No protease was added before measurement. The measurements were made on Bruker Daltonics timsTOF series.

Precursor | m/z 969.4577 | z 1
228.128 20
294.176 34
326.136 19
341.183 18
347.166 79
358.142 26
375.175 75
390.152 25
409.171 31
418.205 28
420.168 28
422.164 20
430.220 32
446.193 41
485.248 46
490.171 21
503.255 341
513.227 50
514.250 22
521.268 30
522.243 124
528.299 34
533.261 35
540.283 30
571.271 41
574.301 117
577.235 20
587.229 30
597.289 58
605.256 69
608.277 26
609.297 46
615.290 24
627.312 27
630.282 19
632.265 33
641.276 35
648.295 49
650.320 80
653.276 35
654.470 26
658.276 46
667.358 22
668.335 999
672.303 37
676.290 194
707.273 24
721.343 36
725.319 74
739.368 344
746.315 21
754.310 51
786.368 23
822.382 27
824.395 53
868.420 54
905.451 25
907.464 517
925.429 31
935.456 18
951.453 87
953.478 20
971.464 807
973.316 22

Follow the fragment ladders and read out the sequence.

The precursor is at m/z 969.4577, its charge is 1+, and its neutral mass is 968.450 Da.

With water plus a proton (19.018) as the starting point, the y ladder from the C-terminus reads:
y2 294.176: +275.158 = maybe F + K; order not shown
y4 514.250: +220.074 = maybe G + Y; order not shown
y5 571.271: +57.021 = G
y6 668.335: +97.064 = P
y7 739.368: +71.033 = A
y8 868.420: +129.052 = E
Remaining mass between the last y ion and MH+: 101.04 = T

The b series is read from the N-terminus and starts from a proton (1.007):
b ion 513.227: +512.220 = a gap that this step does not resolve
b ion 676.290: +163.063 = Y
Whole peptide (MH+, less water) minus the last b ion: 275.16 = maybe F + K; order not shown

Across the two ladders, b 513.227 to the complement of y 514.250: 57.01 = G

Sequence with mass gaps: TEAPGGY[gap 275.158].

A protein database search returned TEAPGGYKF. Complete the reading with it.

275.158 Da is KF, whose residues add up to 275.163.
The peptide's calculated mass is 968.460 Da.

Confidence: 99%
Peak annotations: {"294.176": "y2", "503.255": "internal PGGYK", "513.227": "b6", "514.250": "y4", "571.271": "y5", "648.295": "a7", "658.276": "b7-H2O", "668.335": "y6", "676.290": "b7", "739.368": "y7", "786.368": "b8-H2O", "868.420": "y8", "951.453": "prec-H2O"}